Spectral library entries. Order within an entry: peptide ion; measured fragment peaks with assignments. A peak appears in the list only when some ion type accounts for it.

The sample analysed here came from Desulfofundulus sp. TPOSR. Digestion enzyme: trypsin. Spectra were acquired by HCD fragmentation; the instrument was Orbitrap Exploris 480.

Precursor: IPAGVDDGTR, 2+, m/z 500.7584
-----
112.088:13 R-NH3 immonium
158.093:10 y1-NH3
175.119:100 y1
183.150:8 a2
211.145:7 b2
259.142:12 y2-NH3
276.168:9 y2
333.191:8 y3
444.214:79 y9^2
448.217:12 y4
563.249:10 y5
719.331:31 y7
790.372:48 y8
887.431:17 y9
-----
Match confidence: very strong, 99%

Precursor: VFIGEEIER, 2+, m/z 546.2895
-----
120.081:65 F immonium
175.119:40 y1
219.150:60 a2
247.145:45 b2
417.252:7 b4
732.356:100 y6
845.440:85 y7
992.519:15 y8
-----
Match confidence: strong, 90%